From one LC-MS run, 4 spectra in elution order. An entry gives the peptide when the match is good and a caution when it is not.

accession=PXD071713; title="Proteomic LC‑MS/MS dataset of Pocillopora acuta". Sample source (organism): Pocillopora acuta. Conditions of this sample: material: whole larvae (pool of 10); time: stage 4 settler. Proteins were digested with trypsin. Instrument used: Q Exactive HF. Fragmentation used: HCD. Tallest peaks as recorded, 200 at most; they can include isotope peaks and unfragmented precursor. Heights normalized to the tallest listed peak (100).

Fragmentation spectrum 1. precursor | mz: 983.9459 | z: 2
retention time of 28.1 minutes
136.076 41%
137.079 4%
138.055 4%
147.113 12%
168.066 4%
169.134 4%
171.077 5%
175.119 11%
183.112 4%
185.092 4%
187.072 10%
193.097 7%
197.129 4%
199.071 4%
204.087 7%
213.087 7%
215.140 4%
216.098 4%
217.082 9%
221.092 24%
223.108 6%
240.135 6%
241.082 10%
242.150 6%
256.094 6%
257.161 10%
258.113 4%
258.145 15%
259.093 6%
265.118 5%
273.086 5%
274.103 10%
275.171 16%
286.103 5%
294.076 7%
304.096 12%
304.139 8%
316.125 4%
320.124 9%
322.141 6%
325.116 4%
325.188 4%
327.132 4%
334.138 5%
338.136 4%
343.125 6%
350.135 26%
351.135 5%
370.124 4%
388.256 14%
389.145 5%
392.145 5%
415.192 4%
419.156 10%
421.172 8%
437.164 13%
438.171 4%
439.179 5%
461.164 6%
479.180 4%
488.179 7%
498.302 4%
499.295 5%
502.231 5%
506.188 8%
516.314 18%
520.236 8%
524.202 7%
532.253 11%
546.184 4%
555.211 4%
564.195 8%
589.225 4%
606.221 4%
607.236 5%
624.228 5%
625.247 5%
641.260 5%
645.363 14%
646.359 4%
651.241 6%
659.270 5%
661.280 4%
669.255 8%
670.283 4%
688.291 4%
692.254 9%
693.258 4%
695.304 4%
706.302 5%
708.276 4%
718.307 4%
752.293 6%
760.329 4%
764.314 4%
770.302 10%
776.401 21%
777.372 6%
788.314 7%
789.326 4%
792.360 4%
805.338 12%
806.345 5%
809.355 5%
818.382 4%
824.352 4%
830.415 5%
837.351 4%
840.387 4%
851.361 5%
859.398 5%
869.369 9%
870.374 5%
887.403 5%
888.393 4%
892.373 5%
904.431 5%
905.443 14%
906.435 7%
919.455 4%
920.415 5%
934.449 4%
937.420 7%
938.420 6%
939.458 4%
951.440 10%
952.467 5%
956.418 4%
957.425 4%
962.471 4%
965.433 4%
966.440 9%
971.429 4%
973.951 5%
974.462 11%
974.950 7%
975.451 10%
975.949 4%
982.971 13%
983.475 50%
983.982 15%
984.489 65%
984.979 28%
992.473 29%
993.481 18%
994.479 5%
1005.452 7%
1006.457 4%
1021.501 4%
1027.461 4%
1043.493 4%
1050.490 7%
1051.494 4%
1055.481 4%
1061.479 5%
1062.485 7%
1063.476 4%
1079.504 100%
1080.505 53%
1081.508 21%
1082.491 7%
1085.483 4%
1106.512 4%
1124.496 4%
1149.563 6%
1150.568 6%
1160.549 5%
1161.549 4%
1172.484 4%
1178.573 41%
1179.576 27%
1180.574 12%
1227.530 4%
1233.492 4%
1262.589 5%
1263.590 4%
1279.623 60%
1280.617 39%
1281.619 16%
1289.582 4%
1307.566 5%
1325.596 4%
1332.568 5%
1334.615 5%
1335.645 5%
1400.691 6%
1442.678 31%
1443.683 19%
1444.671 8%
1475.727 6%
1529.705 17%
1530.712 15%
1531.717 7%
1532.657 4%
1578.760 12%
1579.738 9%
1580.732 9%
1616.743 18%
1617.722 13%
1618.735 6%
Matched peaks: none
Shortlist: unassigned
Neutral mass: 1965.877 Da
Seems to contain ions of: YGESSYTVSSEMEQIQK, charge 2, m/z 983.44; its peaks: y1 147.113, b2 221.092, y2 275.171, b3 350.135, y3 388.256, b4 437.164, y4 516.314, b5 524.202, y6 776.401, b7 788.314, y7 905.443, y8 992.473, y9 1079.504, y10 1178.573, y11 1279.623, y12 1442.678, y13 1529.705, y14 1616.743

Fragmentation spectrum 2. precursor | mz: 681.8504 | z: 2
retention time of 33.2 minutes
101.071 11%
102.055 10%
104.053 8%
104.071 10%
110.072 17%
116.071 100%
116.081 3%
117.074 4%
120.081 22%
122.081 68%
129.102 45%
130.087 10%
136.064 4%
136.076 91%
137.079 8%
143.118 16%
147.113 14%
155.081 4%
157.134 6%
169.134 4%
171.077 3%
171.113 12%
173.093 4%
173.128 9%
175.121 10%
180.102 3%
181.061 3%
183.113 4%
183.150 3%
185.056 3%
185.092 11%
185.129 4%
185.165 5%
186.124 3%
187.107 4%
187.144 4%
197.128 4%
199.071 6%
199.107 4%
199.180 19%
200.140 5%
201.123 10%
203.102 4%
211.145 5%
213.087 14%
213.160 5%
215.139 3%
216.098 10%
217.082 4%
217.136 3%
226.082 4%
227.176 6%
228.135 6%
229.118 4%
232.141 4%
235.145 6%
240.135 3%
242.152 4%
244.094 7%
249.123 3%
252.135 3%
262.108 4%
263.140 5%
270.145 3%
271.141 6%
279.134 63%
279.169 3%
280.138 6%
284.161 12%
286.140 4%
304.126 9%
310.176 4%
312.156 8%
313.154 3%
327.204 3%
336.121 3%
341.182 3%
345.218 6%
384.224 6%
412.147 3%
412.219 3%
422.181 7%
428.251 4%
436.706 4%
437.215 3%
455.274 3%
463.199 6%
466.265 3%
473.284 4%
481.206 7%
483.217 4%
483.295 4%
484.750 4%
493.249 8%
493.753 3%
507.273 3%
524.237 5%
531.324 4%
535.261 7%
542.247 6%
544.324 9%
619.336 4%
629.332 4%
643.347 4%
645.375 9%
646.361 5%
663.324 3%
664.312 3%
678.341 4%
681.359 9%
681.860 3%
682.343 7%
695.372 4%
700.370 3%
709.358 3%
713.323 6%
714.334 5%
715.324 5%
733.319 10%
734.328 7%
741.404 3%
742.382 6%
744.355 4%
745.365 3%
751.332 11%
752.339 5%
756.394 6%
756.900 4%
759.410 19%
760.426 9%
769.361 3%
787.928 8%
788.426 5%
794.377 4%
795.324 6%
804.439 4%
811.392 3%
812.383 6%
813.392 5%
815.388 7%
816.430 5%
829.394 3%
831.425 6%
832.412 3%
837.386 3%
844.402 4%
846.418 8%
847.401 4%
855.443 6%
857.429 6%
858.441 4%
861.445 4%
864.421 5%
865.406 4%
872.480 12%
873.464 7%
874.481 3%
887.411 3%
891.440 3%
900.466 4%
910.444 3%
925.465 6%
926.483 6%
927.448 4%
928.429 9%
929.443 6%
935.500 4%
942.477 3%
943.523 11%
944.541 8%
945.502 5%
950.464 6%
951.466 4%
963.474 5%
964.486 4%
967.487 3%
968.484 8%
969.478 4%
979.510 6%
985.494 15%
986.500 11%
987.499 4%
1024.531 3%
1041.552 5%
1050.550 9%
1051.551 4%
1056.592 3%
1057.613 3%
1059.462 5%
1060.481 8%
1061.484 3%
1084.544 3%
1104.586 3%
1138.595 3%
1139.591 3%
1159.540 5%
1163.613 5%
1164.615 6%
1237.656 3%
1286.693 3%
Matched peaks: none
Shortlist: not identified
Neutral mass: 1361.686 Da

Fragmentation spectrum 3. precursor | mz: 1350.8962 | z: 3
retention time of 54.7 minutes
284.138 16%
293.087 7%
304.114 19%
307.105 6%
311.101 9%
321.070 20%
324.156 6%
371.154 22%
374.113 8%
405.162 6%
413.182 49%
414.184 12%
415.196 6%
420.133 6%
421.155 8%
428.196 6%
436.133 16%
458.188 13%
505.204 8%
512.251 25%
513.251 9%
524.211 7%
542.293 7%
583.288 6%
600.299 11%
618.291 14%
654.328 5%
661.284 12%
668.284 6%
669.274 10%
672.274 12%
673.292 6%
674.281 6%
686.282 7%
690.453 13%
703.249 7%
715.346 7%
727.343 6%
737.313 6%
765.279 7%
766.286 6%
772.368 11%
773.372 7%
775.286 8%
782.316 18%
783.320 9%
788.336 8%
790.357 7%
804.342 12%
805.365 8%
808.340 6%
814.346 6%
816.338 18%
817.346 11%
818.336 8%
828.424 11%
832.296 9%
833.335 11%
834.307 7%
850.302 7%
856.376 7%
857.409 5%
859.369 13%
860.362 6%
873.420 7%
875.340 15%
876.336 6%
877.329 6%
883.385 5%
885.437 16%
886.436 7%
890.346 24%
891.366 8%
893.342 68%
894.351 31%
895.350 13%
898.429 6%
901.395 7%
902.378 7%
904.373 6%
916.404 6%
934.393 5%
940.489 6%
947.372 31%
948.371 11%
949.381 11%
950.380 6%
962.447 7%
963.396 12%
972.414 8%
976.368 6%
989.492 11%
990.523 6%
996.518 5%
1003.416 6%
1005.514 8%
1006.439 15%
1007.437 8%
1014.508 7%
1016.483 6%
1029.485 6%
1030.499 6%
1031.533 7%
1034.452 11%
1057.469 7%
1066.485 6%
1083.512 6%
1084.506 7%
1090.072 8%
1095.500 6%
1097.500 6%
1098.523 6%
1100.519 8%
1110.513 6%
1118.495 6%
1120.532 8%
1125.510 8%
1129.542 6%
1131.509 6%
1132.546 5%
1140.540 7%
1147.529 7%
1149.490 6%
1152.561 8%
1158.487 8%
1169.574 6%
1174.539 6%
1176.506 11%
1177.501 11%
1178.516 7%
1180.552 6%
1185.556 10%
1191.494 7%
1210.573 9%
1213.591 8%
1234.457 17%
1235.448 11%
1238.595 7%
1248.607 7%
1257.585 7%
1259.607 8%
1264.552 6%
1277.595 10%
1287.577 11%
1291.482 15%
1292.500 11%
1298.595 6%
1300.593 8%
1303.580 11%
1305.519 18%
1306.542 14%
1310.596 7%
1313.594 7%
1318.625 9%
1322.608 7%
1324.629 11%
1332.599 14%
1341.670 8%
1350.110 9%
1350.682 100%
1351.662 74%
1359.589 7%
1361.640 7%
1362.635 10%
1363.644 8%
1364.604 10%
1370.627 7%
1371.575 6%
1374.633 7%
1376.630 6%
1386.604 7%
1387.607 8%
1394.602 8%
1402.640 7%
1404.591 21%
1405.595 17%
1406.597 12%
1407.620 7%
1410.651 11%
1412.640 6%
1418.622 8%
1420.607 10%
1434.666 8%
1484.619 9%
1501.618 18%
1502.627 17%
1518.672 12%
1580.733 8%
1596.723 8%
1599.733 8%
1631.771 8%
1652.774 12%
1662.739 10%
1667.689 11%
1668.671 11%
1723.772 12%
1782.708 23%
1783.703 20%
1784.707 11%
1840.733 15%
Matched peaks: none
Shortlist: unidentified
Neutral mass: 4049.667 Da

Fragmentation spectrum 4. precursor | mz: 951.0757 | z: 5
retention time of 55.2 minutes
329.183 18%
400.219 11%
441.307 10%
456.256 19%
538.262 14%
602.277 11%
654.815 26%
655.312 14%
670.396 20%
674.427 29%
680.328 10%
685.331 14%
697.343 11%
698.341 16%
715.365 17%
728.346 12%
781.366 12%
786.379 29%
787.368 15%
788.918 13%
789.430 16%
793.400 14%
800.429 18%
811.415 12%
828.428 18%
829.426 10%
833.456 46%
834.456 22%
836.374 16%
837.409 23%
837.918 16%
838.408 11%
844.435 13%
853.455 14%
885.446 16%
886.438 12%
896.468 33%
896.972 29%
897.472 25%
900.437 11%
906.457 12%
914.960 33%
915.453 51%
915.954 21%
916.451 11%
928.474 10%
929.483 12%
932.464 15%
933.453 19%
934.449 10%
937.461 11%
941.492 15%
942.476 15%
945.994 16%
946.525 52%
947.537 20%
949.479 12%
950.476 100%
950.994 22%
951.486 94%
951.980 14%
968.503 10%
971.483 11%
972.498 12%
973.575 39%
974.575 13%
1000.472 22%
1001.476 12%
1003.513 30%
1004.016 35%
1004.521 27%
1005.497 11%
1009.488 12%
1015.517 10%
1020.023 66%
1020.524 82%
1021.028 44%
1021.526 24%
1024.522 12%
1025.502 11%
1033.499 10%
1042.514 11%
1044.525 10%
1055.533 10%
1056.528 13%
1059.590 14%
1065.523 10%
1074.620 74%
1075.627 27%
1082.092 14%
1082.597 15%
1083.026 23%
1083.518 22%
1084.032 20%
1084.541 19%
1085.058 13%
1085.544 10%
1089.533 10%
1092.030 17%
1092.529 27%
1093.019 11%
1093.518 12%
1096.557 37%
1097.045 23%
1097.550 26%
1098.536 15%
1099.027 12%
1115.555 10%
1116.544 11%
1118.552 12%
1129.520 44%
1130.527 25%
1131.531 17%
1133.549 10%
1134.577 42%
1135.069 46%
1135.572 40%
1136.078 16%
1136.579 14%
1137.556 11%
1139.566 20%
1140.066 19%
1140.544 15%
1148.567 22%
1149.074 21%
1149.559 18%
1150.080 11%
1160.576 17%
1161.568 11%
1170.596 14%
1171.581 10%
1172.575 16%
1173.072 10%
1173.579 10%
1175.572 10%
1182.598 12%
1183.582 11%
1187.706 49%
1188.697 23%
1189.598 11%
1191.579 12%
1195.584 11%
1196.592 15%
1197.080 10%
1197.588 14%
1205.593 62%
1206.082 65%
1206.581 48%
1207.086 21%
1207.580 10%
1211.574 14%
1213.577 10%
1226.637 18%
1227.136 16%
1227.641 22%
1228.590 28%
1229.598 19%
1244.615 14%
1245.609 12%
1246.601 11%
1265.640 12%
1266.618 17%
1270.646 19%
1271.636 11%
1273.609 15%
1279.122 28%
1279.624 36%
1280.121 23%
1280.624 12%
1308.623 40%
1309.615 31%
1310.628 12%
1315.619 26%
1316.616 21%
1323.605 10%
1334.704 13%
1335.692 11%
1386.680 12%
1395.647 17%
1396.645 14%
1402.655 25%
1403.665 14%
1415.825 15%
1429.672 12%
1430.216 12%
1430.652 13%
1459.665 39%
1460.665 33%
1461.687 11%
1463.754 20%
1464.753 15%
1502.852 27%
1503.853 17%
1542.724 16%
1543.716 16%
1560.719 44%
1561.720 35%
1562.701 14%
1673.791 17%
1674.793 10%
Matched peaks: none
Shortlist: no peptide assigned
Neutral mass: 4750.342 Da